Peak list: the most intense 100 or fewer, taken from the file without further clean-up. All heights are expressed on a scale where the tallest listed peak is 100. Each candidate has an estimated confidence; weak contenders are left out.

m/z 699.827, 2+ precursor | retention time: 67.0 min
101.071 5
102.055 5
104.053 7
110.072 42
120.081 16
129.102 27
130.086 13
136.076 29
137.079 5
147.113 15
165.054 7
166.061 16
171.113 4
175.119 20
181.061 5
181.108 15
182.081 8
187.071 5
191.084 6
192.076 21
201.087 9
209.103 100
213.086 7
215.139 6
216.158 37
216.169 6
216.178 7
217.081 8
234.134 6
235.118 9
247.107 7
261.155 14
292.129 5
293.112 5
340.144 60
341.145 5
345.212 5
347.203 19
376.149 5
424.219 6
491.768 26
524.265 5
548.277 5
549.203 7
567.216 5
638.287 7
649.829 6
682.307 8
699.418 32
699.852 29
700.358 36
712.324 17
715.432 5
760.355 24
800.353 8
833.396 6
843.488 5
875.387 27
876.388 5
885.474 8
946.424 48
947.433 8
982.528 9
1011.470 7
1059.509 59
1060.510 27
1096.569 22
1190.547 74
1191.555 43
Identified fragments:
imm(M) 104.053
imm(H) 110.072
imm(Y) 136.076
imm(Y) iso1 137.079
y1 175.119
a2 181.108
int(DA) 187.071
b2 209.103
b3 340.144
b3 iso1 341.145
y3 347.203
b5 524.265
y6 712.324
y7 875.387
y7 iso1 876.388
y8 946.424
y8 iso1 947.433
y9 1059.509
y9 iso1 1060.510
y10 1190.547
y10 iso1 1191.555
Top candidate: AHMLAYSYDATR
Match confidence: 55%
Also possible: AHMIAYSYDATR (prob. 45%)
Precursor neutral mass: 1397.639 Da

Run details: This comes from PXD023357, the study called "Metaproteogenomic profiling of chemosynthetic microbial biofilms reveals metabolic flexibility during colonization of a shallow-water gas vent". Sample conditions: organism: microbial mat metagenome (Epsilon- and Gammaproteobacteria); material: filamentous microbial biofilm; setting: shallow-water marine gas vent, about 3 m depth; extract: total protein, Laemmli buffer and urea, in-gel trypsin digest; method: label-free nanoLC-MS/MS, C18, Q Exactive HF, data-dependent acquisition. Digestion protease: trypsin.